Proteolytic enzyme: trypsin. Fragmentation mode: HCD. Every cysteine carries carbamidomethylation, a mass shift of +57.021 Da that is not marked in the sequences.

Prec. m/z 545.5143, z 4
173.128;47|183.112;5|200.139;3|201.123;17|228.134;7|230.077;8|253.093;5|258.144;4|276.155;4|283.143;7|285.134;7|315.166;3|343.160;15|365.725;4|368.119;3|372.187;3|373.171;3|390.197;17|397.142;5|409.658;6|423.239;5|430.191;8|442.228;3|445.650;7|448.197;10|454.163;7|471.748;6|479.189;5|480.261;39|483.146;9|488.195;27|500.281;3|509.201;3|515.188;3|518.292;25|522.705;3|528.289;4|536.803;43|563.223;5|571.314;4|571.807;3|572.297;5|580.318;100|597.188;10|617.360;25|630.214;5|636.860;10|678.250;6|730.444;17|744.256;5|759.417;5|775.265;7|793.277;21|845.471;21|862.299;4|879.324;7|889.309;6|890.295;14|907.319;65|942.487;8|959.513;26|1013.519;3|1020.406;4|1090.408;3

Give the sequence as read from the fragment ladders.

Precursor m/z 545.5143 at 4+ works out to 2178.028 Da neutral mass.

The y-ion series, read from the C-terminus, with a start of 19.018 (water plus a proton):
y2 276.155: +257.137 = a gap that fits E + K, or R + T (order open)
y3 390.197: +114.042 = N
y4 518.292: +128.095 = K
y5 617.360: +99.068 = V
y6 730.444: +113.084 = L/I
y7 845.471: +115.027 = D
y8 959.513: +114.042 = N
MH+ minus the last y ion: 1219.52 = a gap, left open

b series, N-terminal end first, starting from the mass of a proton (1.007):
b(n) 448.197: +447.190 = a gap, left open
b(n) 563.223: +115.026 = D
b(n) 678.250: +115.027 = D
b(n) 793.277: +115.027 = D
b(n) 907.319: +114.042 = N
b(n) 1020.406: +113.087 = L/I

From b 1020.406, y 959.513 and the neutral mass: 200.12 = a gap that fits L/I + S, or T + V (order open)

What the steps support is [447.190 Da]DDDNL[200.12 Da]NDLVKN[257.137 Da]; they leave the rest open. I and L are not distinguished.

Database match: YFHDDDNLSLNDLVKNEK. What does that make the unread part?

447.190 = YFH (calculated 447.191)
200.12 = SL (calculated 200.116)
257.137 = EK (calculated 257.138)
Peptide mass: 2178.023 Da (calculated).

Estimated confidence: firm
Identified fragments: [(173.128, "internal LS-28"), (183.112, "internal LS-18"), (200.139, "internal NL-28"), (201.123, "internal LS"), (228.134, "internal NL"), (230.077, "internal DN"), (253.093, "internal HD"), (258.144, "y2-18"), (276.155, "y2"), (283.143, "a2"), (285.134, "internal FH"), (315.166, "internal NLS"), (343.160, "internal DNL"), (365.725, "y6^2+"), (368.119, "internal HDD"), (372.187, "y3-18"), (373.171, "y3-17"), (390.197, "y3"), (397.142, "b6^2+"), (423.239, "y7^2+"), (430.191, "b3-18"), (442.228, "internal NDLV"), (445.650, "b7-17^2+"), (448.197, "b3"), (454.163, "b7^2+"), (471.748, "y8-17^2+"), (480.261, "y8^2+"), (483.146, "internal HDDD"), (500.281, "y4-18"), (515.188, "internal FHDD"), (518.292, "y4"), (528.289, "y9-17^2+"), (536.803, "y9^2+"), (563.223, "b4"), (571.314, "y10-18^2+"), (571.807, "y10-17^2+"), (580.318, "y10^2+"), (617.360, "y5"), (636.860, "y11^2+"), (678.250, "b5"), (730.444, "y6"), (775.265, "b6-18"), (793.277, "b6"), (845.471, "y7"), (879.324, "a7"), (889.309, "b7-18"), (890.295, "b7-17"), (907.319, "b7"), (942.487, "y8-17"), (959.513, "y8"), (1020.406, "b8"), (1090.408, "b9-17")]